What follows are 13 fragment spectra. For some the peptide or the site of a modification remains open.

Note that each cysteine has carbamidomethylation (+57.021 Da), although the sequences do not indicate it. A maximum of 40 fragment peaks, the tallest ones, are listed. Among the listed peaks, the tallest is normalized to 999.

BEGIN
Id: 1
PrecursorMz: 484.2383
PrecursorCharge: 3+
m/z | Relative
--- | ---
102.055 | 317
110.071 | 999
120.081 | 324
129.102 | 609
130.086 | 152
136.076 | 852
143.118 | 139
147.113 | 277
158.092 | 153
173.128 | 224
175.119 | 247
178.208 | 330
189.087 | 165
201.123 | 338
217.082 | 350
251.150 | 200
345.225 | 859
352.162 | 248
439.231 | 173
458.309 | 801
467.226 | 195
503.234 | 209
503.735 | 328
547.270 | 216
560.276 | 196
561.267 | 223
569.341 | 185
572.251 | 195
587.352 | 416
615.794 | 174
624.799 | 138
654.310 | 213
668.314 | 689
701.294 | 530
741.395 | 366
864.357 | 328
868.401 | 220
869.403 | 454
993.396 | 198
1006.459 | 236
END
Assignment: not identified

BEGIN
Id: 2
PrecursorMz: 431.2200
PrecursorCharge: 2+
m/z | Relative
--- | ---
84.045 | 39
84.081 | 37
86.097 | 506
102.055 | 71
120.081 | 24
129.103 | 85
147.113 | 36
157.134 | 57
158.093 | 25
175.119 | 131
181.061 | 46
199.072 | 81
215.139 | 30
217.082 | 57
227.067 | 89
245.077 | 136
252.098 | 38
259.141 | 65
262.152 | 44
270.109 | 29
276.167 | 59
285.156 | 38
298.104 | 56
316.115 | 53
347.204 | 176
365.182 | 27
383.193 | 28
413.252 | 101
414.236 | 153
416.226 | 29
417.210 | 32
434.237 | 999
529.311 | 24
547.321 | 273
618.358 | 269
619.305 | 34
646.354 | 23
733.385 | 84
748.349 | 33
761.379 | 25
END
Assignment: unidentified

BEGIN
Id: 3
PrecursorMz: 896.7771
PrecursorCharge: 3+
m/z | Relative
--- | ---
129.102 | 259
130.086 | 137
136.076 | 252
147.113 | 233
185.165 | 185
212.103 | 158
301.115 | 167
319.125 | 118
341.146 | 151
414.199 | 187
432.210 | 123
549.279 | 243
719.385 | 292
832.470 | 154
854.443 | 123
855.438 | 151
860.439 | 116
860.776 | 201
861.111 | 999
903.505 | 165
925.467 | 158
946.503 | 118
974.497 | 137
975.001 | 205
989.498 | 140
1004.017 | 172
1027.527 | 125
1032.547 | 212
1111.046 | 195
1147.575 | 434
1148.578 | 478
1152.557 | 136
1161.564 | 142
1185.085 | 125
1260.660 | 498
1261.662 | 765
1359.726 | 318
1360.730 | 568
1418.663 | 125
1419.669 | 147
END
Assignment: no confident match

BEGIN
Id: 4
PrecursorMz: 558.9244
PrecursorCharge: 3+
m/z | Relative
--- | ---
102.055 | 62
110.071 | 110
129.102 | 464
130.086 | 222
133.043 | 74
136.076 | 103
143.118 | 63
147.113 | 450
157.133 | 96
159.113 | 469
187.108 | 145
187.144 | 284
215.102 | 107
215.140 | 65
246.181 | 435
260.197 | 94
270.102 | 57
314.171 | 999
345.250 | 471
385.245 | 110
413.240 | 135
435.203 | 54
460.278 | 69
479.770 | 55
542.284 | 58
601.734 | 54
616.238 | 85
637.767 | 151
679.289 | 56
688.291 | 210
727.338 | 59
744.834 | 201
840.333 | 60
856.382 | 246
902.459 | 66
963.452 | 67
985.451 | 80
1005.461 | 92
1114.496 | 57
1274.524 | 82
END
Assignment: unassigned

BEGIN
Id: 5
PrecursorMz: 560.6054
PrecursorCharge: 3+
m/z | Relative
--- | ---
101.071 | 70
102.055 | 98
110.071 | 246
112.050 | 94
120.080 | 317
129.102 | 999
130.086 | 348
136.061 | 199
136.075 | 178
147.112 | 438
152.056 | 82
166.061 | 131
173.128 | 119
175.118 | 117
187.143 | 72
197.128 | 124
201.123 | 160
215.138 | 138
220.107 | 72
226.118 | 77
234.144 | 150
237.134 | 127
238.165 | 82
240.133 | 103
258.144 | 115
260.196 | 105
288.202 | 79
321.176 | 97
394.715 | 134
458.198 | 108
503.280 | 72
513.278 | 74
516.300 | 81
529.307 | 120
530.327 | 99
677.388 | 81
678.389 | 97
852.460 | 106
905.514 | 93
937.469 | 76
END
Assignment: none found

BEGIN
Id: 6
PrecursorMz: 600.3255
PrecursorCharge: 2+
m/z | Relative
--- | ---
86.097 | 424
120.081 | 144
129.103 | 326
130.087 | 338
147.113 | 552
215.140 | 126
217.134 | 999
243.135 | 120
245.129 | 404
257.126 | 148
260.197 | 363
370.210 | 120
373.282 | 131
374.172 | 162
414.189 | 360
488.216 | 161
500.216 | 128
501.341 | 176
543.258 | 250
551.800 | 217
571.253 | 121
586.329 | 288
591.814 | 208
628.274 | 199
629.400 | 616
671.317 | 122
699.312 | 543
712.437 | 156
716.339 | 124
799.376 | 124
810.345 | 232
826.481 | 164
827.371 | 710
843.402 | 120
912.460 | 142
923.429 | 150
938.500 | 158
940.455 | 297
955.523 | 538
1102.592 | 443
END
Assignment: not identified

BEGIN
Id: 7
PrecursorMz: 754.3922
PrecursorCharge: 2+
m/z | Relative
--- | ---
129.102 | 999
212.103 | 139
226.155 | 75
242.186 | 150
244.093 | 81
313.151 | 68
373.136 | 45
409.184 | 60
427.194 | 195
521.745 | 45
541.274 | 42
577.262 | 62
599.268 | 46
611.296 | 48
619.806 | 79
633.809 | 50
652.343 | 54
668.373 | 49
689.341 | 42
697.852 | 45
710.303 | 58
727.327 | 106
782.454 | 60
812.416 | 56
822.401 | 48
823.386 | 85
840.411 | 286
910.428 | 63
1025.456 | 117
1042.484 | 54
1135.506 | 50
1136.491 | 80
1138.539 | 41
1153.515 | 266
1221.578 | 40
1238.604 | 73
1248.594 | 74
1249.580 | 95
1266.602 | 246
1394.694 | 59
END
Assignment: unknown

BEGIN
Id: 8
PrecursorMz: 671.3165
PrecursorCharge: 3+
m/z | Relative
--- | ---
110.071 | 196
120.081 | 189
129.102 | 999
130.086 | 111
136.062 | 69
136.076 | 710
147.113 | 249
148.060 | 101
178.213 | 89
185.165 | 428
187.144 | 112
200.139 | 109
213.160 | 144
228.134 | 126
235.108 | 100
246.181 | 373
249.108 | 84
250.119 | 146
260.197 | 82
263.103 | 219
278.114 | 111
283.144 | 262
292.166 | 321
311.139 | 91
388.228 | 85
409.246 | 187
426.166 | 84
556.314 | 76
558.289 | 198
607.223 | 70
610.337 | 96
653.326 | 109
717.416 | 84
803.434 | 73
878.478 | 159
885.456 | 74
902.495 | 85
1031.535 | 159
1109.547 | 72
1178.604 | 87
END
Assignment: unassigned

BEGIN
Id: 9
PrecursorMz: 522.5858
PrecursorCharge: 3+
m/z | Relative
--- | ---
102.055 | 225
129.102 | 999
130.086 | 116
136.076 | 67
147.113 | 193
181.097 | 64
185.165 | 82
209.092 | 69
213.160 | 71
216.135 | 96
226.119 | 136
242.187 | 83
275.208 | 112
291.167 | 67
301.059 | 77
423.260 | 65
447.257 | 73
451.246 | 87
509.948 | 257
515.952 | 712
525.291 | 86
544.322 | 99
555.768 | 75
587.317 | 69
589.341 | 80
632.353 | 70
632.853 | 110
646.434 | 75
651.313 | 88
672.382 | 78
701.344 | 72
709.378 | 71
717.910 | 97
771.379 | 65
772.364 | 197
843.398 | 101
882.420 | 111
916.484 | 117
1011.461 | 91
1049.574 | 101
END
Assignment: no confident match

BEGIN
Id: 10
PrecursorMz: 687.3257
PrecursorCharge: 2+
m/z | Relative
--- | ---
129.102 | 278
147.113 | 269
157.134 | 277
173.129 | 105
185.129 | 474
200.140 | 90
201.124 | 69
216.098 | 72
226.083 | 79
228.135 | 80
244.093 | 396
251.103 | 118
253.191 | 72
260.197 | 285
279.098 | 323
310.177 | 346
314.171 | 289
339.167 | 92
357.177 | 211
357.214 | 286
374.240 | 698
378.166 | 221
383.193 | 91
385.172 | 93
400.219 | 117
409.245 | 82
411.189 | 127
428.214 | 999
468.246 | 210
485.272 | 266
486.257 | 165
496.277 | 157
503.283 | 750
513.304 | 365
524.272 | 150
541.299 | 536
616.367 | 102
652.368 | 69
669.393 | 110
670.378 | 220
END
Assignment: IAEKANY[Phospho]QDIK with an M+1 precursor, probability 75%; or IAEKAN[Deamidated]Y[Phospho]QDIK, probability 10%; or none of these, probability 15%
A deamidated peptide is hard to tell from a heavier isotope of the unmodified one.
Annotated peaks (top candidate): 129.102 y1-18, 147.113 y1, 157.134 a2, 185.129 b2, 260.197 y2, 314.171 b3, 357.177 int(QDI), 357.214 y3-18, 400.219 int(AEKA), 485.272 y4-18, 486.257 y4-17, 496.277 b5-17, 503.283 y4, 513.304 b5

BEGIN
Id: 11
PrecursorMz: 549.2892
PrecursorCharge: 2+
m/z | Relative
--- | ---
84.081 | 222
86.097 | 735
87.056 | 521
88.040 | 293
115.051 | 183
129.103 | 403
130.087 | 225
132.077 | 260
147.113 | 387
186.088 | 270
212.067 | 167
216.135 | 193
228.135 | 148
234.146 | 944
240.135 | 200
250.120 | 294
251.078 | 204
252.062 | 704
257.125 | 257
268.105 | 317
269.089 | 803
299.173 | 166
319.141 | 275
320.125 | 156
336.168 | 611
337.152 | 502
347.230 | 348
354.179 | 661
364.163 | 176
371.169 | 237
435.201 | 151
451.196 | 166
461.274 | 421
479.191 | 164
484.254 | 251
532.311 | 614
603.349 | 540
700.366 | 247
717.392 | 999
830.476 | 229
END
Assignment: LVVS[Phospho]SANLSK, probability 95%
Bonds covered: 5 of 9
Annotated peaks: 84.081 imm K-17, 86.097 imm L/I, 87.056 imm N, 129.103 y1-18, 130.087 y1-17, 147.113 y1, 216.135 y2-18, 234.146 y2, 299.173 int(ANL), 347.230 y3, 461.274 y4, 532.311 y5

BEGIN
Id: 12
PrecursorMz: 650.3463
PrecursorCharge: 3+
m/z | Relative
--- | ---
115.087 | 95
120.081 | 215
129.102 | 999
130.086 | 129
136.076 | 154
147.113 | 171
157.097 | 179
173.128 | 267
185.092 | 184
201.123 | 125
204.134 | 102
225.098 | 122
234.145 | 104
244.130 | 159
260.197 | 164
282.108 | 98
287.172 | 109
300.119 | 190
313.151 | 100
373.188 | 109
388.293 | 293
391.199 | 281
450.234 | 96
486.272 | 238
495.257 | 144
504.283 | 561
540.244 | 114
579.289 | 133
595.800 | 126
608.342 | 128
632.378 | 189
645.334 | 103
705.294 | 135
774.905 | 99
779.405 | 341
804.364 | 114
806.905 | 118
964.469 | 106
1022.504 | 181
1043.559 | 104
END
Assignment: no confident match

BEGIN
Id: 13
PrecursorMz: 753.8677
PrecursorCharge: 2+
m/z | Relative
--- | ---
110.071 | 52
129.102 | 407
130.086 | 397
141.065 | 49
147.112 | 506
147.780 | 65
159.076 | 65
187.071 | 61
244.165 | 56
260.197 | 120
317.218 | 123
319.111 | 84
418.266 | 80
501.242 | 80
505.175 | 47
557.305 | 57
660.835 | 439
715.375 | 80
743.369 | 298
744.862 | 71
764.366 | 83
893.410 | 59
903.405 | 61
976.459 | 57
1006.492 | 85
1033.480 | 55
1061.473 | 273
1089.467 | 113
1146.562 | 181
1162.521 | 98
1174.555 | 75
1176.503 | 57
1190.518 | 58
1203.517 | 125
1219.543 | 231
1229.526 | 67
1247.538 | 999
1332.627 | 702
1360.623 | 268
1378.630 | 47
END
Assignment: no confident match

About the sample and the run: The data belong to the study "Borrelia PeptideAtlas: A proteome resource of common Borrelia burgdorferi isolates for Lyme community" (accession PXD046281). Biological source: Borreliella burgdorferi. Cultured spirochetes; membrane proteins enriched by surface biotinylation, total proteome fractionated by high pH reversed-phase chromatography; tryptic digests analysed by LC-MS/MS (Q Exactive and other instruments).